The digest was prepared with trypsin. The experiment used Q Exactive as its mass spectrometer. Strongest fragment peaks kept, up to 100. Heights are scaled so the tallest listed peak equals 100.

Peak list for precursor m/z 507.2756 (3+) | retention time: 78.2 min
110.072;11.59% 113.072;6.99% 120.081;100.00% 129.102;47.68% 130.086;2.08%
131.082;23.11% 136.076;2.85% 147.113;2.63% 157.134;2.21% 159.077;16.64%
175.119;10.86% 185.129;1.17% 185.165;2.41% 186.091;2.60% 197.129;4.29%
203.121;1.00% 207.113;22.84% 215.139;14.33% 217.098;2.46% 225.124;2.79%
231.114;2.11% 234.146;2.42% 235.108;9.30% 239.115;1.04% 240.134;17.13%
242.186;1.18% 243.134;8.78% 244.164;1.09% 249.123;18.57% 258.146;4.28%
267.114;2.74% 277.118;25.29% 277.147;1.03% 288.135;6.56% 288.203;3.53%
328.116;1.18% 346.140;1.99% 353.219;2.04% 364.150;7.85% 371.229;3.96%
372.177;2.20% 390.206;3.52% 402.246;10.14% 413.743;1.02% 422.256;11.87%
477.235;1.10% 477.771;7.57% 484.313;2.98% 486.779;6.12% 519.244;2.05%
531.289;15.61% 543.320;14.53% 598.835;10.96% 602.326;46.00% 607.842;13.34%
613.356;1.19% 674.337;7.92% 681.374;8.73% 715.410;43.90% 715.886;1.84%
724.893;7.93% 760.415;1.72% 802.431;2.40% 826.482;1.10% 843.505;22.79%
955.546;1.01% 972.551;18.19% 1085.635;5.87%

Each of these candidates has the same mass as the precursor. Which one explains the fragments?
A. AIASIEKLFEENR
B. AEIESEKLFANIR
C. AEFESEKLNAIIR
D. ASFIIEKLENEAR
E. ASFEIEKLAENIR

E fits best.

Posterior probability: 0.99
Fragment annotation:
120.081	Imm-F
131.082	a2
157.134	int LA-CO
159.077	b2
175.119	y1
185.129	int LA
207.113	int SF-CO
215.139	int EI-CO
217.098	int SF-H2O
225.124	int EI-H2O
235.108	int SF
240.134	int EK-H2O
242.186	int KL
243.134	int EI
249.123	int FE-CO
258.146	int EK
277.118	int FE
288.135	b3-H2O
288.203	y2
346.140	int SFE-H2O
353.219	int IEK-H2O
364.150	int SFE
371.229	int IEK
372.177	int EIE
390.206	int FEI
402.246	y3
413.743	y7-NH3^2+
422.256	y7^2+
477.235	int SFEI
477.771	y8-H2O^2+
484.313	int IEKL
486.779	y8^2+
519.244	int FEIE
531.289	y4
543.320	y9^2+
598.835	y10-H2O^2+
602.326	y5
607.842	y10^2+
681.374	y11^2+
715.410	y6
715.886	y12-H2O^2+
724.893	y12^2+
760.415	precursor^2+
826.482	y7-NH3
843.505	y7
972.551	y8
1085.635	y9